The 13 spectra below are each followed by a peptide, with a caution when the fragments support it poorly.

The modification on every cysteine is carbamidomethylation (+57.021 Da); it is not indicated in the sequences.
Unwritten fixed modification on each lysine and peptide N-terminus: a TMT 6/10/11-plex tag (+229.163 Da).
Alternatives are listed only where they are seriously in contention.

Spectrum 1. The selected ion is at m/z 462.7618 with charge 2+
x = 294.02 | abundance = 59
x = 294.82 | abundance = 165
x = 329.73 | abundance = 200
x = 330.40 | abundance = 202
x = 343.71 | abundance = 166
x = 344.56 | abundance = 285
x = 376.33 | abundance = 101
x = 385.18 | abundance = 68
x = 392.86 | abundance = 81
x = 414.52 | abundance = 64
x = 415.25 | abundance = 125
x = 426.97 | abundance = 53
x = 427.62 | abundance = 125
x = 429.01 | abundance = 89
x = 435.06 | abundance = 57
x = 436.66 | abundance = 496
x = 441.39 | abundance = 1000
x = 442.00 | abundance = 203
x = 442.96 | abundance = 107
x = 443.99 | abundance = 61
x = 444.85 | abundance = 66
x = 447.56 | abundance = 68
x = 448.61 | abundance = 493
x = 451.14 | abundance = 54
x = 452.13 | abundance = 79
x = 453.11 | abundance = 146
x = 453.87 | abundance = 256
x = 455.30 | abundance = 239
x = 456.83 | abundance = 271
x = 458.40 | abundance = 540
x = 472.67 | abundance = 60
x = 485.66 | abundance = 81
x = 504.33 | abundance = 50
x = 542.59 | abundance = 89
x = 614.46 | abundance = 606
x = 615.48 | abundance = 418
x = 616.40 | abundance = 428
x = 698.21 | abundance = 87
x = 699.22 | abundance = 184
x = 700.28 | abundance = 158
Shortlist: no peptide assigned

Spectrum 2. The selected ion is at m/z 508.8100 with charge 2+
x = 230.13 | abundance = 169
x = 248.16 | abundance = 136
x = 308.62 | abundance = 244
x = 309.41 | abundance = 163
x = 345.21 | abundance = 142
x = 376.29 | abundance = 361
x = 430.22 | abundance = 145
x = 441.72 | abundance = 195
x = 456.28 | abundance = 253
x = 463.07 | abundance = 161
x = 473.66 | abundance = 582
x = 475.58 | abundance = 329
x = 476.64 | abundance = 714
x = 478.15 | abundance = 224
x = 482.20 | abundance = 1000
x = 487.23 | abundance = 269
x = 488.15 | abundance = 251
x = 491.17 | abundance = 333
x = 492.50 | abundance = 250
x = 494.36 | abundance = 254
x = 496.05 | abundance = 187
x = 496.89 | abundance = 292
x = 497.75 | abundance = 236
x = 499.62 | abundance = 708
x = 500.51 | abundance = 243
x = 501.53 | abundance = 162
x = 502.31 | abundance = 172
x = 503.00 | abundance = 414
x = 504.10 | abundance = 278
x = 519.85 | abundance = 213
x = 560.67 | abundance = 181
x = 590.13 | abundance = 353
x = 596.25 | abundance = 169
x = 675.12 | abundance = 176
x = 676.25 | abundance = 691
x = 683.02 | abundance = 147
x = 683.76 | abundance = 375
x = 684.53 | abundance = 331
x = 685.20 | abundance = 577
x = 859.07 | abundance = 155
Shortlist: unassigned

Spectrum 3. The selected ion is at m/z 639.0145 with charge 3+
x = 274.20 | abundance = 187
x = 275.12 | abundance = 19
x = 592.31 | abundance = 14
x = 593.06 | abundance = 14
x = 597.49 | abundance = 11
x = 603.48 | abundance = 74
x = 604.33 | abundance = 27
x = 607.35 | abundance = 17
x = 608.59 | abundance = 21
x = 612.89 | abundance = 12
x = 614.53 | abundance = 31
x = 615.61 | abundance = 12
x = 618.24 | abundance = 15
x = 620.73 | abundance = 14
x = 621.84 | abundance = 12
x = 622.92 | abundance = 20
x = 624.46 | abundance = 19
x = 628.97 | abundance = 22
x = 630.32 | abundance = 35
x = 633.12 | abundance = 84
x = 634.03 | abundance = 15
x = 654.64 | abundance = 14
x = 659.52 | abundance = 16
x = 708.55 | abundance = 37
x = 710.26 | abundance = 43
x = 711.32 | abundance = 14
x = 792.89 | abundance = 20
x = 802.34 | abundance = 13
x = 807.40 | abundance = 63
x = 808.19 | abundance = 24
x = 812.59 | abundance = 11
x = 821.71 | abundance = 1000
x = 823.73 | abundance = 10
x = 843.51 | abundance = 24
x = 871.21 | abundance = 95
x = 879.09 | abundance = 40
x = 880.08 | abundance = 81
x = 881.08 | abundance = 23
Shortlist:
1. TSSSPLSCRPLPEVR - likely, 75%
2. anything else - unlikely, 25%
Peaks accounted for: y2 (274.20) | y6 (710.26) | y14²⁺ (792.89) | b9²⁺ (603.48) | b11²⁺ (708.55) | b13²⁺ (821.71) | b14²⁺ (871.21) | precursor-H2O³⁺ (633.12) | y6 isotope (711.32)

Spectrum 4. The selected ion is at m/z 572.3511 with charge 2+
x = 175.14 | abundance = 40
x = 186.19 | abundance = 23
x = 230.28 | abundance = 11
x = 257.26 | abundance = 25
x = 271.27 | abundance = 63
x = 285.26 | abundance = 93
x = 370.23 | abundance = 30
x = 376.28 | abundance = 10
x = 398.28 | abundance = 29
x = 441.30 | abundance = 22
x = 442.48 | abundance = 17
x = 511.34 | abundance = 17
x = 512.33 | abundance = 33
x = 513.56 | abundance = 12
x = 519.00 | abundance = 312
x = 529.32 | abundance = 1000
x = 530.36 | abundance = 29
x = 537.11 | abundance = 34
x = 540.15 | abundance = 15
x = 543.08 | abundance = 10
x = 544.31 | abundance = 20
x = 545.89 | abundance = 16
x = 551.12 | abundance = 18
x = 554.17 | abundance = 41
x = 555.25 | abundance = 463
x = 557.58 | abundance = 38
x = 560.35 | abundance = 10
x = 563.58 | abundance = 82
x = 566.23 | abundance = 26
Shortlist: not identified

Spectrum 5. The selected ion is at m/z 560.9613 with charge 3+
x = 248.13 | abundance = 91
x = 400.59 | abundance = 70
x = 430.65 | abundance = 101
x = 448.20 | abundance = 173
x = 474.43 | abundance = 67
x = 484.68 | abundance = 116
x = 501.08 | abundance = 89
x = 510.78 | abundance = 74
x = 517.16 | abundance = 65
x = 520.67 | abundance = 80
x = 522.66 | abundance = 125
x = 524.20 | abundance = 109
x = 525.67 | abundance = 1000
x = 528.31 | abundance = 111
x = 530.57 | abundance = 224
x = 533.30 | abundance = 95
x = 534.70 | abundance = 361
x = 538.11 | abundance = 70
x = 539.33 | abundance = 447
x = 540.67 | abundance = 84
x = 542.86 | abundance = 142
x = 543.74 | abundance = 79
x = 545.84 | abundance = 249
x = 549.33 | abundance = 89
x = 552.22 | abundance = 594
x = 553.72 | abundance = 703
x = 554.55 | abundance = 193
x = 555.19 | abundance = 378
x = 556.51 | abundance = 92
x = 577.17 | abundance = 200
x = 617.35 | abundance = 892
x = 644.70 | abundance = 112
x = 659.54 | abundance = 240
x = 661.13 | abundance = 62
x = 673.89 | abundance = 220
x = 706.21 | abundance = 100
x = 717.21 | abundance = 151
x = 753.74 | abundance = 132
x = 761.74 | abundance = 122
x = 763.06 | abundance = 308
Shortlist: unknown

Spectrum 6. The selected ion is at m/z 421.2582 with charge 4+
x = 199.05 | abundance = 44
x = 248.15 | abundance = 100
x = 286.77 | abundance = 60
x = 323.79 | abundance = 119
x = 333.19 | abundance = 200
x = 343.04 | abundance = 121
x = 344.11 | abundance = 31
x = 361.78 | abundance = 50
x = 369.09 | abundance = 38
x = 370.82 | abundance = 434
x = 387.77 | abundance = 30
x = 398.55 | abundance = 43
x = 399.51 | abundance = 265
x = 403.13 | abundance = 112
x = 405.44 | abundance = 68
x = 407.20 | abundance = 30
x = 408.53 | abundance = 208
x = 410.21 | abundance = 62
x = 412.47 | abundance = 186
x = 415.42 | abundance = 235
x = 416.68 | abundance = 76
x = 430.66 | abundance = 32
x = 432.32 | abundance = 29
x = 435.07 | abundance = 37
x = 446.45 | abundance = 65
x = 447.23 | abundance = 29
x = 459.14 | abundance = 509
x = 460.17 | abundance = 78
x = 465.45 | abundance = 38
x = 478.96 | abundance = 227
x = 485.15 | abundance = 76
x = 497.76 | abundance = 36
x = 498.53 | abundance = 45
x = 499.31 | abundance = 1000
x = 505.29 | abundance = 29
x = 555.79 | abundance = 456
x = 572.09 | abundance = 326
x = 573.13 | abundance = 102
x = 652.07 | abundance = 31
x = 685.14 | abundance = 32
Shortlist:
1. NDIIHRTVQK - possible, 55%
2. anything else - possible, 45%
Peaks accounted for: y6²⁺ (499.31) | y7²⁺ (555.79) | y7³⁺ (370.82) | b2 (459.14) | b3 (572.09) | b2 isotope (460.17) | b3 isotope (573.13)

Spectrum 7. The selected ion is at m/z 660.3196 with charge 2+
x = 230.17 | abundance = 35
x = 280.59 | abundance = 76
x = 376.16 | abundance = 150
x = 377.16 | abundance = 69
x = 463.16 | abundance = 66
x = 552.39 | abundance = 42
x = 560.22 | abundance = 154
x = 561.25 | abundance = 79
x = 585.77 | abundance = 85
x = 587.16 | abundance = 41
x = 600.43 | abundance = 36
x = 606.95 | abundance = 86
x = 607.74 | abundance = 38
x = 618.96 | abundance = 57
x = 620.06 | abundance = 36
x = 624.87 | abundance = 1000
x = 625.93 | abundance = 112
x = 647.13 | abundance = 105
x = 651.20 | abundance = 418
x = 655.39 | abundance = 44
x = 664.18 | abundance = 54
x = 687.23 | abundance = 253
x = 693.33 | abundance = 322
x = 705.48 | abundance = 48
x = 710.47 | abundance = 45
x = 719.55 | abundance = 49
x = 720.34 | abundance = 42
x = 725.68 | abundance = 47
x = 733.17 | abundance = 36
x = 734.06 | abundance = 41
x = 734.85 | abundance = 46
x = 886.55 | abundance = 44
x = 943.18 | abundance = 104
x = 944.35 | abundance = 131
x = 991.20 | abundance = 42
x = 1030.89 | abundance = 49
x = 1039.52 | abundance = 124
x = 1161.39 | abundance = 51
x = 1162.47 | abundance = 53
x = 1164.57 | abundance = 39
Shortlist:
1. M[Oxidation]DT[Phospho]SPSK - possible, 45%
2. M[Oxidation]DTS[Phospho]PSK - unlikely, 25%
3. anything else - unlikely, 30%
Peaks accounted for, taking the likeliest candidate: y1 (376.16) | y2 (463.16) | y3 (560.22) | y4 (647.13) | y6 (943.18) | b6 (944.35) | precursor-H2O²⁺ (651.20)

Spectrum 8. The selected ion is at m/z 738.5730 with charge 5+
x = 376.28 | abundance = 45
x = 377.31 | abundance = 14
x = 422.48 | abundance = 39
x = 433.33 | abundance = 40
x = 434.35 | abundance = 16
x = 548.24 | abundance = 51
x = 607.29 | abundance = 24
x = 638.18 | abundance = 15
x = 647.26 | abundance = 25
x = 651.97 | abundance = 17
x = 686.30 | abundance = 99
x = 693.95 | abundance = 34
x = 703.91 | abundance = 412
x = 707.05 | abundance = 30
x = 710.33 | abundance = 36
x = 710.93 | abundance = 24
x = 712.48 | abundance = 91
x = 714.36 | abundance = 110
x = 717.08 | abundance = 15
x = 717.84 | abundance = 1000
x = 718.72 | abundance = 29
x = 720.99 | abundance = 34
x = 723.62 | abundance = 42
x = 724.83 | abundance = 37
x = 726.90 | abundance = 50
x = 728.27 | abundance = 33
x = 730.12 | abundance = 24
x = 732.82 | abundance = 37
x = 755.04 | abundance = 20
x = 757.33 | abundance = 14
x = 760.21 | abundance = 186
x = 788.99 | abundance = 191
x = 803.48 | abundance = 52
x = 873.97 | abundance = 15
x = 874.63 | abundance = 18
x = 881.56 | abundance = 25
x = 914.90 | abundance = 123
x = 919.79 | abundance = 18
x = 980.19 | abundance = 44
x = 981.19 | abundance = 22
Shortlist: unassigned

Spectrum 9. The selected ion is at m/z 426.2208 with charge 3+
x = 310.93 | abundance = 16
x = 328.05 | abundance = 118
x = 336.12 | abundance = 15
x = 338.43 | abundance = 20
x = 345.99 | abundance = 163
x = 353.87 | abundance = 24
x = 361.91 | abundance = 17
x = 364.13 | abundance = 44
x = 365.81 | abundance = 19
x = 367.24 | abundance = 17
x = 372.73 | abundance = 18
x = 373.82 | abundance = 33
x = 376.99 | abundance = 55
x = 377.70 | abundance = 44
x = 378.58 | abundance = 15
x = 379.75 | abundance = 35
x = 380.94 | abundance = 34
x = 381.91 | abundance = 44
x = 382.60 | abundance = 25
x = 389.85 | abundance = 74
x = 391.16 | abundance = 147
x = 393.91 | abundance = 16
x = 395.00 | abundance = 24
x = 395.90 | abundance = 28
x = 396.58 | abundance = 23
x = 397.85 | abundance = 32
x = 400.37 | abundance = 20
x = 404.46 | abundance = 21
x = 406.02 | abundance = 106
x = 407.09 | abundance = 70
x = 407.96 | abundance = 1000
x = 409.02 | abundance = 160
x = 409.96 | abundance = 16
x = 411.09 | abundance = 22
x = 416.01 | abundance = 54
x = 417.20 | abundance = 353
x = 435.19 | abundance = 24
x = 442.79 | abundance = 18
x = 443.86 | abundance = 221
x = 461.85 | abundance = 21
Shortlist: no reliable match

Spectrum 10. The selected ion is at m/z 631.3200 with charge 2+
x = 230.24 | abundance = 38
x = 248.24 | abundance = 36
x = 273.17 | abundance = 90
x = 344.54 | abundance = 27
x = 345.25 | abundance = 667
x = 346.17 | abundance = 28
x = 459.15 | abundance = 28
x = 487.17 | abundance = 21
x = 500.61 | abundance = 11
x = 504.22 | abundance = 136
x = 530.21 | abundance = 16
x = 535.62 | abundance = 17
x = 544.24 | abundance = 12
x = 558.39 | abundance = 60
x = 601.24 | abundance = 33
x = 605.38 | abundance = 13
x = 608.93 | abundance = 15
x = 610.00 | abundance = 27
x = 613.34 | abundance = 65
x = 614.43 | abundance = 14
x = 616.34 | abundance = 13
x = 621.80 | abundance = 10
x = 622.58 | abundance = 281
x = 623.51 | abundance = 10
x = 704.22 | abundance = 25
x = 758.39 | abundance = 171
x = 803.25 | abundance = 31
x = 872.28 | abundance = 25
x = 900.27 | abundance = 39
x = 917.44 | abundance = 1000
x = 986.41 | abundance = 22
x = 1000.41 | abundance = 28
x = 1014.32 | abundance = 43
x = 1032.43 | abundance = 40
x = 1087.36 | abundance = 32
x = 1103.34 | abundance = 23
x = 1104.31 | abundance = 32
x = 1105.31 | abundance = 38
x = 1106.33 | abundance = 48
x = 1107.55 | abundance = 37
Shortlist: not identified

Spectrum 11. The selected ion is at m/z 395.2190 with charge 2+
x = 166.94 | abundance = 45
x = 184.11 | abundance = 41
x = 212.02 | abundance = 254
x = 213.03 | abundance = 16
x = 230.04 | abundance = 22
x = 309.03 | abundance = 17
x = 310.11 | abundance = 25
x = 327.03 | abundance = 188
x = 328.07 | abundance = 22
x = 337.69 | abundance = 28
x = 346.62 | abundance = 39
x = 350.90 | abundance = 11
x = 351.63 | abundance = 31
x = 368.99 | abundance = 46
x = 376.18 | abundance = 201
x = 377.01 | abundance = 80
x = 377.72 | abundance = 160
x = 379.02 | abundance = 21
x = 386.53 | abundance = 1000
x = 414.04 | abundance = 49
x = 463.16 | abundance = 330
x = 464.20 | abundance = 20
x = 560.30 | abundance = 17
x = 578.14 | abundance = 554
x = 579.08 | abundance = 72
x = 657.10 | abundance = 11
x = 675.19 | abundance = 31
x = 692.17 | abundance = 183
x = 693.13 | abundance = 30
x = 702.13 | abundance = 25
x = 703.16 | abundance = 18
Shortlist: none found

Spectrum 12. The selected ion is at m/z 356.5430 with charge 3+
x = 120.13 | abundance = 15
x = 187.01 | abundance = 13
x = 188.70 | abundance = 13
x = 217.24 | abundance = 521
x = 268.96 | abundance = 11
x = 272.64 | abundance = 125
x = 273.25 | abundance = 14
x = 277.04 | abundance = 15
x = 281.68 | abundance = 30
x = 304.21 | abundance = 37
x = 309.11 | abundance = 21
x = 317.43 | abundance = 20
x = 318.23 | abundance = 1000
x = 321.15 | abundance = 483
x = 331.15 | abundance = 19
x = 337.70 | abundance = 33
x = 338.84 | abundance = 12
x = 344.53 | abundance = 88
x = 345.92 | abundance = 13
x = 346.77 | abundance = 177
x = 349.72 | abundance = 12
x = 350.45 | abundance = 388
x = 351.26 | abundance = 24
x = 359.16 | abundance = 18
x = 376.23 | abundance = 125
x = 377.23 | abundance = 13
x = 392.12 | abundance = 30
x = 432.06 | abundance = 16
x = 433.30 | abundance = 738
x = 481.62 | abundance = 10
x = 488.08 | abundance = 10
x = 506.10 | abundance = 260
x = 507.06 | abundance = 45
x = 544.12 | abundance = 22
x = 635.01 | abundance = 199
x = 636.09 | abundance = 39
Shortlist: no reliable match

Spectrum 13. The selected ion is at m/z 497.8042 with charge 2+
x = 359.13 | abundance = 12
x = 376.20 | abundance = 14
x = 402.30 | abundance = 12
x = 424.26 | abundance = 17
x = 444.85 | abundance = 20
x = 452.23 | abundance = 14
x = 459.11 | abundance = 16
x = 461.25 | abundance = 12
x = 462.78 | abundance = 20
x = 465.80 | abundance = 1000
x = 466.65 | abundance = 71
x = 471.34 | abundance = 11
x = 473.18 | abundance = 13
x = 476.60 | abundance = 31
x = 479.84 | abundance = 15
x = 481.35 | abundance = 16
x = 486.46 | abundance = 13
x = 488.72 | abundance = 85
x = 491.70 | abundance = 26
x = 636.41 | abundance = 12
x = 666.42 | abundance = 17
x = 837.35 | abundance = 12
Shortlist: no reliable match

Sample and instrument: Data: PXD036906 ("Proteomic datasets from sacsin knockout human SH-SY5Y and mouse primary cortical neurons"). The sample under study is from Mus musculus. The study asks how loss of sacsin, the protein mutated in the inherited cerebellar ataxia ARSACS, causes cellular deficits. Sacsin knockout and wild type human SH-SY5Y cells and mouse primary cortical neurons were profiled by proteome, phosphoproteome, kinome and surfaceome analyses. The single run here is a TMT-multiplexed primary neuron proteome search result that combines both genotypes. Proteins were cut into peptides with trypsin. Peptides were fragmented with CID. Fragment masses are of low resolution, good to about 0.5 m/z.